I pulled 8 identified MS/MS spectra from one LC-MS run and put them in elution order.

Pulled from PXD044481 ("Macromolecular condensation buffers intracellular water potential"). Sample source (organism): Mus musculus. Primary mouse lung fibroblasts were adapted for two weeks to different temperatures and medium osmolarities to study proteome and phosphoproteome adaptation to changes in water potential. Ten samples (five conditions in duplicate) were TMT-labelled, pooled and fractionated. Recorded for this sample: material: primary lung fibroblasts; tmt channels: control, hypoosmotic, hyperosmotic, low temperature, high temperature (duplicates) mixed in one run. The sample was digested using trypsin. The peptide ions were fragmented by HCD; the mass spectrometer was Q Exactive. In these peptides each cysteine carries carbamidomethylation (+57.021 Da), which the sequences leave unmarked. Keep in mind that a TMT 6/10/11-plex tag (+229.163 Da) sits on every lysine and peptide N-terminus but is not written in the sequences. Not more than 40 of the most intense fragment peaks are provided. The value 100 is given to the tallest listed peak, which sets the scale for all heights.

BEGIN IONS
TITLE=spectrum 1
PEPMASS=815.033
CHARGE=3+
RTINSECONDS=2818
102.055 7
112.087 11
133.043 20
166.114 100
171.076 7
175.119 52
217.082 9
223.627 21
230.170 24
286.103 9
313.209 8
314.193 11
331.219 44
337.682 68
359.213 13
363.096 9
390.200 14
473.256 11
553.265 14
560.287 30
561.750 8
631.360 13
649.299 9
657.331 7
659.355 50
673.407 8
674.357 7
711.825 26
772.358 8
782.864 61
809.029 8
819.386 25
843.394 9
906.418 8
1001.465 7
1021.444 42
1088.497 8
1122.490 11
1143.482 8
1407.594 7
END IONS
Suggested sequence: ENSVCSDTSESSAADVEDRR [0.99]
Mods: only the fixed ones
Theoretical neutral mass: 2442.0768 Da
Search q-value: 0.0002
Marked peaks:
y2²⁺: 166.11
y5²⁺: 337.68
y1: 175.12
b4: 659.36
y2: 331.22
b7: 1021.44
b3: 560.29
y13²⁺: 711.83
b5: 819.39
whole tag: 230.17
y3²⁺: 223.63
immonium C(cam): 133.04
y10²⁺: 553.27
b1: 359.21
a4: 631.36
b8: 1122.49
b2: 473.26
y2-NH3: 314.19
immonium R-NH3: 112.09
y7-NH3: 843.39
CSD internal: 363.10
DT internal: 217.08
b6: 906.42
y2-H2O: 313.21
precursor-H2O³⁺: 809.03
y10-NH3: 1088.50
y6-NH3: 772.36
y5: 674.36
immonium E: 102.06
b11-H2O: 1407.59
y9-NH3: 1001.47
y5-NH3: 657.33

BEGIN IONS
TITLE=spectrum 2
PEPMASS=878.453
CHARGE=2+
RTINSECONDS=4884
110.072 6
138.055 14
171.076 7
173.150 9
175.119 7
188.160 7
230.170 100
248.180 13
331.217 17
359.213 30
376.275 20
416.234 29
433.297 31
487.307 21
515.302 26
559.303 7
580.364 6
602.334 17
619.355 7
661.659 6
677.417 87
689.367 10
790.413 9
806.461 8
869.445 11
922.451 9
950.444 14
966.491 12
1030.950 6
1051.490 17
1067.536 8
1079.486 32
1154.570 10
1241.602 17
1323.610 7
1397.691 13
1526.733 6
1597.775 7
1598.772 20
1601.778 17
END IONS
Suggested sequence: EGVSSTCEPFGK [0.99]
Mods: only the fixed ones
Theoretical neutral mass: 1754.8915 Da
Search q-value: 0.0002
Marked peaks:
whole tag: 230.17
y4: 677.42
b8: 1079.49
y2: 433.30
b1: 359.21
b2: 416.23
b3: 515.30
a3: 487.31
y1: 376.28
a8: 1051.49
y9: 1241.60
a1: 331.22
b4: 602.33
b7: 950.44
y11: 1397.69
y6: 966.49
precursor-H2O²⁺: 869.45
y8: 1154.57
b5: 689.37
b6: 790.41
a7: 922.45
y7: 1067.54
y5: 806.46
b10: 1323.61
y3: 580.36

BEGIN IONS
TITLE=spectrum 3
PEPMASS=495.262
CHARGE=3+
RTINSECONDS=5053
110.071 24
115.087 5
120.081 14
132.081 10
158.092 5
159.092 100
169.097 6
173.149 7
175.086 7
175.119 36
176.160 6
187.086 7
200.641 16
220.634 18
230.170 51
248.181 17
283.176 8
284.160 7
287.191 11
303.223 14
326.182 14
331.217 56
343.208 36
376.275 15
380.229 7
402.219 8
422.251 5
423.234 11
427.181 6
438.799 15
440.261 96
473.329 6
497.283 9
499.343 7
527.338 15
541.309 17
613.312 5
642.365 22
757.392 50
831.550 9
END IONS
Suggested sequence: TPVDDWTPPAR [0.99]
Mods: only the fixed ones
Theoretical neutral mass: 1482.7670 Da
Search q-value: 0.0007
Marked peaks:
immonium W: 159.09
y4: 440.26
b1: 331.22
whole tag: 230.17
b5: 757.39
y1: 175.12
y3: 343.21
b4: 642.37
y4²⁺: 220.63
y5: 541.31
b3: 527.34
y3-NH3: 326.18
a1: 303.22
y4-NH3: 423.23
a3: 499.34
PA internal: 169.10
PVDD internal: 427.18
y4-H2O: 422.25
y1-NH3: 158.09

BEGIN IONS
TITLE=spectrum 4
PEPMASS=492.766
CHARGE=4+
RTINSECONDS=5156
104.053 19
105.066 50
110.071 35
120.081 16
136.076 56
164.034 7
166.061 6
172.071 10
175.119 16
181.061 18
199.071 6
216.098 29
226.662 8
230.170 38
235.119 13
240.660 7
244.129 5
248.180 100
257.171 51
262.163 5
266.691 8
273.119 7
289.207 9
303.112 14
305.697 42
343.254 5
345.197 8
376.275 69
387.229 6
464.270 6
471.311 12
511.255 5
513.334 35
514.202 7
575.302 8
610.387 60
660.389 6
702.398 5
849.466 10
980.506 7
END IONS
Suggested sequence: SQFSLTNGMYPHK [0.90]
Mods: only the fixed ones
Theoretical neutral mass: 1967.0341 Da
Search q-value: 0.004
Marked peaks:
y1: 376.28
y3: 610.39
immonium Y: 136.08
y2²⁺: 257.17
y3²⁺: 305.70
whole tag: 230.17
immonium H: 110.07
y2: 513.33
TN internal: 216.10
immonium M: 104.05
immonium F: 120.08
NGM internal: 303.11
PH internal: 235.12
NG internal: 172.07
a1: 289.21
b3-NH3: 575.30
TNG internal: 273.12
y4²⁺: 387.23

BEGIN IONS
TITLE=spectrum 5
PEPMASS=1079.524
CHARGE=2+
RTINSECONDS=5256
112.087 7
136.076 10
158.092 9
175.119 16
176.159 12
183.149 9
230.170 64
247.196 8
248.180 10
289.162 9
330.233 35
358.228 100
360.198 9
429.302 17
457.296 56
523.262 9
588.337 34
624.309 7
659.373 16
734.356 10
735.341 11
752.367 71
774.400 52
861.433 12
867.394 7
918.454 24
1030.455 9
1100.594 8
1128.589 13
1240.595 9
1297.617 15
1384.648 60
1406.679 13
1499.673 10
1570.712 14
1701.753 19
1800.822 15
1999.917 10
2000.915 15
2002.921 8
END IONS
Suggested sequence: QVMADSGPIYDQTYAGGR [0.99]
Mods: only the fixed ones
Theoretical neutral mass: 2157.0364 Da
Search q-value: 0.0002
Marked peaks:
b1: 358.23
y7: 752.37
whole tag: 230.17
y13: 1384.65
b2: 457.30
b5: 774.40
a1: 330.23
b3: 588.34
b7: 918.45
y16: 1701.75
a2: 429.30
y1: 175.12
b4: 659.37
y17: 1800.82
y12: 1297.62
y15: 1570.71
b11: 1406.68
b9: 1128.59
b6: 861.43
y7-NH3: 735.34
immonium Y: 136.08
y14: 1499.67
y7-H2O: 734.36
y4: 360.20
y1-NH3: 158.09
y9: 1030.46
y3: 289.16
y11: 1240.60
y5: 523.26
a9: 1100.59
y8: 867.39
y6: 624.31
immonium R-NH3: 112.09

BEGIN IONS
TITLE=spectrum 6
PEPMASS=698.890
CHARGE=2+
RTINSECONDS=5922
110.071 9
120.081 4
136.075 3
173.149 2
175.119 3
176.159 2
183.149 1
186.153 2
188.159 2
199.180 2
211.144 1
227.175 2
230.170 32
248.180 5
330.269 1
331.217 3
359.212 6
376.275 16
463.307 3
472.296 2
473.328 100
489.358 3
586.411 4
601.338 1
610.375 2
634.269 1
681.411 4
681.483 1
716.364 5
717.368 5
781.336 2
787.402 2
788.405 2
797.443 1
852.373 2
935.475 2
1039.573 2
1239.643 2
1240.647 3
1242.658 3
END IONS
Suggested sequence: ELEDAFSK [0.99]
Mods: only the fixed ones
Theoretical neutral mass: 1395.7651 Da
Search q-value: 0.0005
Marked peaks:
whole tag: 230.17
y1: 376.28
b1: 359.21
b4: 716.36
immonium F: 120.08
y4: 681.41
a1: 331.22
y2: 463.31
b2: 472.30
y3: 610.38
b5: 787.40
b3: 601.34

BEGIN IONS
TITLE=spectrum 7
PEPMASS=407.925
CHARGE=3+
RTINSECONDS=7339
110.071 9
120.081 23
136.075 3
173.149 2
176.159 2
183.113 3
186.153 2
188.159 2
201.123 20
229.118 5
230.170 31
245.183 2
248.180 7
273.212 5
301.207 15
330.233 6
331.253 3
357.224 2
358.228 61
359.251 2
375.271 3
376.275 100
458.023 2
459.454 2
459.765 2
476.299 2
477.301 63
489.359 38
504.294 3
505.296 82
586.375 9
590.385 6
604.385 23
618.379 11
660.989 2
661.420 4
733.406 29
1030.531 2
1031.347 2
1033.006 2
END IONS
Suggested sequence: AGFLDLK [0.98]
Mods: only the fixed ones
Theoretical neutral mass: 1220.7535 Da
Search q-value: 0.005
Marked peaks:
y1: 376.28
b3: 505.30
a3: 477.30
b2: 358.23
y2: 489.36
whole tag: 230.17
b5: 733.41
immonium F: 120.08
y3: 604.39
LD-CO internal: 201.12
b1: 301.21
b4: 618.38
y3-H2O: 586.38
a2: 330.23
a4: 590.39
LD internal: 229.12
a1: 273.21
y1-NH3: 359.25
y2²⁺: 245.18

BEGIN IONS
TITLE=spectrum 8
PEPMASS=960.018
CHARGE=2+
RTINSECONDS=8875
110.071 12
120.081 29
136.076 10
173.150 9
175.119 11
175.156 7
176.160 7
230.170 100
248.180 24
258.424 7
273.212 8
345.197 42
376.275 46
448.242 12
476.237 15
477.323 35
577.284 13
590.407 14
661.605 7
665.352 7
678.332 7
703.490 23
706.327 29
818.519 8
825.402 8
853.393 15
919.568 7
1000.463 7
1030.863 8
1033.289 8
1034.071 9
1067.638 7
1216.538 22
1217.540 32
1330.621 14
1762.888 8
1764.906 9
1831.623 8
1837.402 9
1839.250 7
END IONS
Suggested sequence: DMTEFFTDLITK [0.99]
Mods: only the fixed ones
Theoretical neutral mass: 1918.0163 Da
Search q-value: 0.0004
Marked peaks:
whole tag: 230.17
y1: 376.28
b1: 345.20
y2: 477.32
b8 M+1: 1217.54
b4: 706.33
immonium F: 120.08
y4: 703.49
b8: 1216.54
b5: 853.39
b2: 476.24
y3: 590.41
b3: 577.28
a2: 448.24
y5: 818.52
a5: 825.40
a4: 678.33
y6: 919.57
b6: 1000.46